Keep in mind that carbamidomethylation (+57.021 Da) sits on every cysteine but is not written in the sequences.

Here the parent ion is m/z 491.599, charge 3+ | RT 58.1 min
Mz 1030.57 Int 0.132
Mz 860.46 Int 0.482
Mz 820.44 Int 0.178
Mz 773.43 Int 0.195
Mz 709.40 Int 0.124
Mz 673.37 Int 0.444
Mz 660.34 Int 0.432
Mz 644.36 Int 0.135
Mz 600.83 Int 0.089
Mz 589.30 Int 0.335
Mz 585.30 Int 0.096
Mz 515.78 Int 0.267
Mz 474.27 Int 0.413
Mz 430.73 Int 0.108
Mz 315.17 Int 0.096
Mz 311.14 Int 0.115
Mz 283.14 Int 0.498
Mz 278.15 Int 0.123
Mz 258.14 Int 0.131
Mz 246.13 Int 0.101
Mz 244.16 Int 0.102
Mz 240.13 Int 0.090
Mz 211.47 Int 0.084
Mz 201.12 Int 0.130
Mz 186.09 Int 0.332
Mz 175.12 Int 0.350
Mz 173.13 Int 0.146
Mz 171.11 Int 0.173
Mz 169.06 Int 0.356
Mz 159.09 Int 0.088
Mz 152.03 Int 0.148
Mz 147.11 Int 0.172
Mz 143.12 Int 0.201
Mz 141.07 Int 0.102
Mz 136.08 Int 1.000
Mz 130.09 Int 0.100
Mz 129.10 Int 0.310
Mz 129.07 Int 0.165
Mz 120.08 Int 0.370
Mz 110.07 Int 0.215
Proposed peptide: GQSGLGLSLAGNKDR
How sure: very strong, 99%
Molecular formula: C60H105N21O22
Calculated mass: 1471.7743 Da
Matched intensity: 39%
Protein: Multiple PDZ domain protein (Mpdz, Q8VBX6)
Position in protein: 1344-1358
Taxon: Mus musculus
Neutral mass: 1471.775 Da
Stretches of unproven order: G1-Q2, G4-L5, G6-L7, G11-D14
Ion assignments: 175.12 -> y(1)+; 589.30 -> y(5)+; 660.34 -> y(6)+; 773.43 -> y(7)+; 860.46 -> y(8)+; 430.73 -> y(8)++; 1030.57 -> y(10)+; 515.78 -> y(10)++; 600.83 -> y(12)++; 644.36 -> y(13)++; 186.09 -> b(2)+; 169.06 -> b(2)-NH3+; 240.13 -> int(SGL-H2O); 258.14 -> int(SGL); 315.17 -> int(SGLG)

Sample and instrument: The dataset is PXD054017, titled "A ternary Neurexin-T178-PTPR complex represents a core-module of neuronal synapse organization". The study's record names Mus musculus and Rattus norvegicus. Recorded for this sample: material: brain membrane fraction; treatment: none (input membranes); method: Q Exactive HF-X, HCD top25. Digestion of the proteins employed trypsin. Acquired with HCD fragmentation.